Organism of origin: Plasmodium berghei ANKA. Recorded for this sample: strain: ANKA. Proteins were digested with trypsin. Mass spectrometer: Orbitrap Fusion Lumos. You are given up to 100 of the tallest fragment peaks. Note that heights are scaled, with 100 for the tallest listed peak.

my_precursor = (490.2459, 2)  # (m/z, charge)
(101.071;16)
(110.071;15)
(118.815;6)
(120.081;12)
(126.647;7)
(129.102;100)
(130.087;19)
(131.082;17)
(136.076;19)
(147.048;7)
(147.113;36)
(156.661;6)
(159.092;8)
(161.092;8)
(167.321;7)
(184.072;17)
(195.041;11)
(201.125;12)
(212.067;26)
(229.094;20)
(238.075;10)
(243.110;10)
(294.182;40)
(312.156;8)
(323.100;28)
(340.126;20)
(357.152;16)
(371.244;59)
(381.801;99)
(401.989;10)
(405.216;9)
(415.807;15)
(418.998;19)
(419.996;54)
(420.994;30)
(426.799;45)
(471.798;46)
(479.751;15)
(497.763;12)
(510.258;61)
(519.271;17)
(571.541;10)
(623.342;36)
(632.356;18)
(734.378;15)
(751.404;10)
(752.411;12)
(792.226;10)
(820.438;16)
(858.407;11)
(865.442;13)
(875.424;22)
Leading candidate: NNQLSEFK (99%)
PTMs: none
Precursor error: +0.2 ppm
Share of listed intensity explained: 38%
Cleavages seen: 6 of 7
Organism: Plasmodium berghei
Matched peaks:
y1 147.113
y2 294.182
y4 510.258
y5 623.342
y6 751.404
y7 865.442
b2 229.094
b3 357.152
y1-H2O 129.102
y1-NH3 130.087
y3-H2O 405.216
y6-NH3 734.378
b2-NH3 212.067
b3-NH3 340.126
immonium Q 101.071
immonium F 120.081